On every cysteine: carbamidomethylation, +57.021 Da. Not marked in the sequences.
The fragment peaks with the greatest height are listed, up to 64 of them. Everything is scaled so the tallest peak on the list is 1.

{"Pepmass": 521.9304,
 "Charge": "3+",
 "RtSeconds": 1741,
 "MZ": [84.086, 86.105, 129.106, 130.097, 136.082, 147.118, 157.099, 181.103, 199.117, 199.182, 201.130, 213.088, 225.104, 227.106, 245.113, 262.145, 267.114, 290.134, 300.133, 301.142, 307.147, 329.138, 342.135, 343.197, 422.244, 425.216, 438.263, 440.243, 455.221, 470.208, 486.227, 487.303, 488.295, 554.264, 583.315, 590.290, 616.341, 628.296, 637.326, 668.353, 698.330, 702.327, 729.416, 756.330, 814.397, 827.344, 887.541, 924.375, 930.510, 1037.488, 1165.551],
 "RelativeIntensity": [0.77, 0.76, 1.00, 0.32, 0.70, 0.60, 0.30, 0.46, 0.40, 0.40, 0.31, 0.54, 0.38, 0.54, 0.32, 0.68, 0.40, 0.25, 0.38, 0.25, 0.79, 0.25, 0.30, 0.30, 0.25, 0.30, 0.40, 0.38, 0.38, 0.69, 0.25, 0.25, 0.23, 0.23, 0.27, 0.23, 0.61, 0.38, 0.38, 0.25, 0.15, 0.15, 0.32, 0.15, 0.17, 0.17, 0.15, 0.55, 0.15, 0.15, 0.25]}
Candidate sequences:
1. SPDVKLPEDIYCK, 99%
Mods: only the fixed ones
Elemental formula: C69H110N16O23S
Calculated monoisotopic mass: 1562.7650 Da
Precursor error: +2.8 ppm
Explained intensity: 26%
Backbone bonds with an ion: 8 of 12
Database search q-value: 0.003
Explained peaks: 129.106 y1-H2O; 307.147 y2; 470.208 y3; 147.118 y1; 300.133 b3; 157.099 a2; 425.216 b8-NH3 2+; 583.315 y9 2+; 1165.551 y9; 827.344 y6; 698.330 y5; 1037.488 y8

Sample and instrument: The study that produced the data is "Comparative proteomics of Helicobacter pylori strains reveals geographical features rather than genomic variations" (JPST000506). Sample details: organism: Helicobacter pylori. Enzyme: trypsin.